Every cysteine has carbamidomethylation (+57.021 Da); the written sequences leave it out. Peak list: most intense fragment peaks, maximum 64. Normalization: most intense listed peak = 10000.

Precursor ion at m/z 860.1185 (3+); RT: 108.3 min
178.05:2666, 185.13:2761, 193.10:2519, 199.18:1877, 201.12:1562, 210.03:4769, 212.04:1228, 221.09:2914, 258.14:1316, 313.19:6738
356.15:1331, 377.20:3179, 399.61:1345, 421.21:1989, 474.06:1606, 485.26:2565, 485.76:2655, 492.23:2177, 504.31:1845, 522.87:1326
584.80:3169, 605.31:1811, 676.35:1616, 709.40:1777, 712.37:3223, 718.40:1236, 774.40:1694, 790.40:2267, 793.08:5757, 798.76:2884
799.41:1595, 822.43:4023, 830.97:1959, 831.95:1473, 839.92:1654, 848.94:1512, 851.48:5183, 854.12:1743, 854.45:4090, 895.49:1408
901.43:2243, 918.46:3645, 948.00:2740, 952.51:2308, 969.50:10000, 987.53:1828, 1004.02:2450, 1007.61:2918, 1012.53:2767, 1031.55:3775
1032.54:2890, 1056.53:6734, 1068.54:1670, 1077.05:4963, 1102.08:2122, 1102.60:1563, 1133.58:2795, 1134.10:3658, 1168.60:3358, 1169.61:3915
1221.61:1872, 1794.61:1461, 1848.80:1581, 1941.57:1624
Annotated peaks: y3 +TEK (377.20) | y4 +D (492.23) | y5 +I (605.31) | y6 +A (676.35) | y7 +N (790.40) | y8 +Q (918.46) | y9 +I (1031.55) | y10 +H (1168.60) | y10++ (584.80) | y17++ (948.00) | y18++ +E (1012.53) | y19++ +E (1077.05) | y20++ +L (1133.58) | b2 +LA (185.13) | b3 +Q (313.19) | b11 (1169.61) | b14++ +IQH (774.40) | b15++ +I (830.97) | b18++ +QNA (987.53) | y2-H2O (258.14) | y8-NH3 (901.43) | y15-NH3++ (839.92) | y18-NH3++ (1004.02) | y19-NH3++ (1068.54) | b15-NH3++ (822.43) | p-H2O+++ (854.12) | p-NH3+++ (854.45) | internal SI (201.12)
Leading candidate: LAQLEEAKQASIQHIQNAIDTEK
P(correct): 99%
PTMs: none
Theoretical neutral mass: 2577.3398 Da
Matched intensity: 45%
Bond coverage: 14 of 22
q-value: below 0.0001
Protein's organism: Homo sapiens

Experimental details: Species in the dataset: Homo sapiens and Mus musculus. Proteolytic enzyme: trypsin. Instrument: Q Exactive.